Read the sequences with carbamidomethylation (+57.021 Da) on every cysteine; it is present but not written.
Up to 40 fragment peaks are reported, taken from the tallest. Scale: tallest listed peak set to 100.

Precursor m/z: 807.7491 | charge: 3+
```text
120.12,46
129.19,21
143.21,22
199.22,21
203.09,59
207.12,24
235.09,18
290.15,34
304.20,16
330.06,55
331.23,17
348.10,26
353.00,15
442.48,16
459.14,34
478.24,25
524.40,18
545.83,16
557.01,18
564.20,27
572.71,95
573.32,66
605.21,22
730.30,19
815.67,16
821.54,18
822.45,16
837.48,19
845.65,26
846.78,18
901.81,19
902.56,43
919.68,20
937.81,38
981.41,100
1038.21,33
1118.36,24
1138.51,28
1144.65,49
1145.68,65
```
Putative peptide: FSLLSALSTQNDPPEGASKPFSK [0.99]
Monoisotopic mass: 2420.2224 Da
Precursor mass error: +1.3 ppm
Share of listed intensity explained: 44%
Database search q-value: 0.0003
Observed mass: 2420.225 Da
Order not shown by the fragments: F1-S2, S8-D12, P14-E15, G16-K19, P20-S22
Fragment matches: 120.12 Imm-F | 129.19 y1-H2O | 207.12 a2 | 235.09 b2 | 348.10 b3 | 478.24 y4 | 524.40 y10^2 | 572.71 y11^2 | 821.54 y8 | 845.65 y16^2 | 901.81 y17^2 | 937.81 y18^2 | 981.41 y19^2 | 1138.51 b22^2 | 1144.65 y11

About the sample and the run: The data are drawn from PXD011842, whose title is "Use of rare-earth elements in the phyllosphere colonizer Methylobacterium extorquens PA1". Sample: Methylorubrum extorquens PA1. Sample details: strain: PA1; material: bacterial cells. Protein digestion was performed with trypsin. Note that the data were acquired on Orbitrap Fusion with HCD fragmentation. Fragments were measured at unit resolution, so match them within 0.5 m/z.